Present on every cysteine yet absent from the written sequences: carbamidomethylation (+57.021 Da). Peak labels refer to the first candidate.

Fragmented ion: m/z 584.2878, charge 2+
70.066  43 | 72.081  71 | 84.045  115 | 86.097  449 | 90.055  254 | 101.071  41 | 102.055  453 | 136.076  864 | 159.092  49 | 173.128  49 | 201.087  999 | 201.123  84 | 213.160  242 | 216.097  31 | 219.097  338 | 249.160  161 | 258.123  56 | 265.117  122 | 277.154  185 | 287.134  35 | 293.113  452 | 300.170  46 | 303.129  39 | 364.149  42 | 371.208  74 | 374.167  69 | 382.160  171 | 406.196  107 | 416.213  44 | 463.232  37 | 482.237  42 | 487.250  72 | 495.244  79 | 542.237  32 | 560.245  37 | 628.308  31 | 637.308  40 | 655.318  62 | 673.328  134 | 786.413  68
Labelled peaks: y1 = 90.055, y2 = 219.097, y3 = 382.160, y4 = 495.244, b2 = 201.123, b4 = 416.213, b5 = 487.250, b6 = 673.328, b7 = 786.413, y2-H2O = 201.087, y3-H2O = 364.149, b6-H2O = 655.318, a2 = 173.128, internal-SQ = 216.097, internal-LY-CO = 249.160, internal-AW = 258.123, internal-YE-CO = 265.117, internal-LY = 277.154, internal-SQA = 287.134, internal-YE = 293.113, internal-WL = 300.170, internal-SSQ = 303.129, internal-AWL = 371.208, internal-SSQA = 374.167, internal-LYE = 406.196, internal-WLY = 463.232, immonium E-H2O = 84.045, immonium L/I = 86.097, immonium Q = 101.071, immonium E = 102.055, immonium Y = 136.076, immonium W = 159.092
Possible identities:
1. LSSQAWLYEA (almost certain)
Elemental formula: C54H78N12O17
Calculated monoisotopic mass: 1166.5608 Da
Error: +0.2 ppm
Bonds covered: 7 of 9
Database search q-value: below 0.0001
Source protein: Nucleoside diphosphate kinase (CNAG_02285, J9VM42)
Residues: 143-152
Measured neutral mass: 1166.561 Da
Order not fixed by the main ion series: L1-S2, S3-Q4

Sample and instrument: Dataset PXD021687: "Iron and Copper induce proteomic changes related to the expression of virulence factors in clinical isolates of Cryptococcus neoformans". Species of origin: Cryptococcus neoformans VNI. Sample details: strain: clinical isolate 2807 (VNI); material: cytoplasmic protein extract of yeast cells; medium: minimal medium. Protease for the digest: trypsin. Analysis was carried out on Q Exactive HF.